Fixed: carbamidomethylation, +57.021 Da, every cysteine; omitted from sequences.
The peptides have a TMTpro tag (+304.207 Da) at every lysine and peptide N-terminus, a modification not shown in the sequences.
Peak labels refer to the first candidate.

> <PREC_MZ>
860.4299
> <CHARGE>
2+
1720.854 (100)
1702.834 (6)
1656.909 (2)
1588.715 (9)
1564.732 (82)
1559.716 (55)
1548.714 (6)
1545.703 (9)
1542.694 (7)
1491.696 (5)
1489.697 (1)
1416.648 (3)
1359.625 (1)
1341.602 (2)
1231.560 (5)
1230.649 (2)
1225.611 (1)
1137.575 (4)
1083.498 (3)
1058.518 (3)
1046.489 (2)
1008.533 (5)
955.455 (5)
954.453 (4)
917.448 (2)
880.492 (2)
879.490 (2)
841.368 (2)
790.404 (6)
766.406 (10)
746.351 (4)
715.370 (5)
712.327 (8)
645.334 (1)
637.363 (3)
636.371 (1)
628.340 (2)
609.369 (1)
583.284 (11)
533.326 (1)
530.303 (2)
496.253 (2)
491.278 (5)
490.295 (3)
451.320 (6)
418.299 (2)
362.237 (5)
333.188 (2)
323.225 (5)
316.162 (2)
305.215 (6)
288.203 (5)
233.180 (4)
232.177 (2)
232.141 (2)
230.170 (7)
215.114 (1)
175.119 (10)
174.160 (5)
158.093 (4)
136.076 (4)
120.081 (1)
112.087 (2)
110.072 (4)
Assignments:
imm R-NH3: 112.087
imm F: 120.081
imm Y: 136.076
y1-NH3: 158.093
y1: 175.119
y2-NH3: 215.114
y2: 232.141
cleaved tag: 305.215
y3-NH3: 316.162
y3: 333.188
b1: 362.237
b2: 490.295
y4: 496.253
y5: 583.284
a3: 609.369
b3: 637.363
y6: 712.327
b4: 766.406
y7: 841.368
b5: 879.490
b5 M+1: 880.492
y8: 954.453
b6: 1008.533
y9: 1083.498
b7: 1137.575
y11-NH3: 1341.602
First choice: GQFELEESYTGR, probability 99%
Mods: only the fixed ones | Formula: C69[13C]7H115N17[15N]2O26 | Bond coverage: 11 of 11 | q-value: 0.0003 | Organism: Python bivittatus | Precursor neutral mass: 1718.845 Da | Stretches of unproven order: none

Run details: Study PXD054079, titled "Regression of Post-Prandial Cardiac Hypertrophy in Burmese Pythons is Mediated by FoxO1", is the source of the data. Sample: Python bivittatus. Digestion: trypsin. Mass spectrometer: Q Exactive HF-X. Fragments with a clear isotope pattern were recalculated as singly charged ions.